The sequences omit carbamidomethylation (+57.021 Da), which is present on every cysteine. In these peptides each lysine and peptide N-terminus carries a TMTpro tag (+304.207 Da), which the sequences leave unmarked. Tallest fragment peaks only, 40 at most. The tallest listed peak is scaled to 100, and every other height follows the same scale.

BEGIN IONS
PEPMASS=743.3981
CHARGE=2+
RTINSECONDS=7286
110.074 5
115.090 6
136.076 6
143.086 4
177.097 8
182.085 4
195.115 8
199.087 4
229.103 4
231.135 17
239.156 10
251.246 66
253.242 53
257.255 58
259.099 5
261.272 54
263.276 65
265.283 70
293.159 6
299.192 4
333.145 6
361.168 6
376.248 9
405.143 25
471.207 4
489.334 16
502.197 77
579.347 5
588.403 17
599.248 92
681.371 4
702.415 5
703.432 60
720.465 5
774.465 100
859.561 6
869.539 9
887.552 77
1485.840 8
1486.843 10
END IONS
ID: AIVDALPPPCE [0.99]
Modified residues: only the fixed ones; Precursor error: -3.6 ppm; Share of listed intensity explained: 49%; Backbone bonds with an ion: 8 of 10; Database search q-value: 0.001; Species: Cricetulus griseus; Measured neutral mass: 1484.782 Da; Specificity: one end was not made by the enzyme; Residues whose order the peaks leave open: P9-E11
Assignments: 405.14 (y3), 502.20 (y4), 599.25 (y5), 376.25 (b1), 489.33 (b2), 588.40 (b3), 703.43 (b4), 774.47 (b5), 887.55 (b6), 869.54 (b6-18), 859.56 (a6)

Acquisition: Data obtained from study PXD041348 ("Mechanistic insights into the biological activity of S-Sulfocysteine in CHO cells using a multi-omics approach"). The sample derives from Cricetulus griseus. The study examines how S-sulfocysteine, a cysteine derivative used in feeds, is taken up and metabolized by antibody-producing CHO-K1 GS cells during a fed-batch process. Cells fed cysteine or S-sulfocysteine were sampled over culture days for metabolomics and TMT-based proteomics. These runs are high-pH fractions of one TMT-multiplexed day-10 proteome sample. Experimental condition: run type: fraction series; strain: CHO-K1 GS; material: cells; extract: tryptic peptides, high pH reversed-phase fraction; fraction: fraction 2. Digestion protease: trypsin. The instrument used was timsTOF Pro.